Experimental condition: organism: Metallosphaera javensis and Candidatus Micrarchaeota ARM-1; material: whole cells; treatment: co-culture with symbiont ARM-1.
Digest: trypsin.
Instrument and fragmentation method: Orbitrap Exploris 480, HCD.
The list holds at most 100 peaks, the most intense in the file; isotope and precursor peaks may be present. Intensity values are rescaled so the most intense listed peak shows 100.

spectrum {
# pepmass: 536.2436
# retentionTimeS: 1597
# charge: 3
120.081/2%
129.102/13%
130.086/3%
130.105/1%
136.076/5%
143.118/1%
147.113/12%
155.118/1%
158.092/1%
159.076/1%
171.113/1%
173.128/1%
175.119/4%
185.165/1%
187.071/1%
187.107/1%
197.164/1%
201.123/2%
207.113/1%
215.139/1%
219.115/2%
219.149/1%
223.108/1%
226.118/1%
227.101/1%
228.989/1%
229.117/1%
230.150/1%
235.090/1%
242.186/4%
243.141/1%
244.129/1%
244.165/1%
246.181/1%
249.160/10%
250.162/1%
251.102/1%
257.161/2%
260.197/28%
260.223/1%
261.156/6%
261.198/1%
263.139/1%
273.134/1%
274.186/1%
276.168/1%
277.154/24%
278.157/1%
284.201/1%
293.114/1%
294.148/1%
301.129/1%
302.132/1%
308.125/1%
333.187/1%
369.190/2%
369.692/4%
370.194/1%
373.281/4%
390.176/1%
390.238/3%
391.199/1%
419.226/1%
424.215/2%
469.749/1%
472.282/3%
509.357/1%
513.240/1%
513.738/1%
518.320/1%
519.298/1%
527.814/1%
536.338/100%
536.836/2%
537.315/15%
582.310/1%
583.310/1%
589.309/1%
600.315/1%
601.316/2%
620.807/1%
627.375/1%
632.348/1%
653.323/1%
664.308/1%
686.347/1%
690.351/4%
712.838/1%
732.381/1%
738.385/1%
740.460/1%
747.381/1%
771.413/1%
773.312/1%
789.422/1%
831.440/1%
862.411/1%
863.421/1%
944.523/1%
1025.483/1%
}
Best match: M(+15.99)VSFTYDDNGKTGR (prob. 0.90)
Monoisotopic mass: 1605.7093 Da
Neutral mass: 1605.709 Da
Assignments:
Imm-F 120.081
Imm-Y 136.076
y1-NH3 158.092
y1 175.119
a2 219.115
y3 333.187
y9++ 513.240
y9++ isotope 513.738
y6 632.348
y7 747.381
y8 862.411
y8 isotope 863.421
y9 1025.483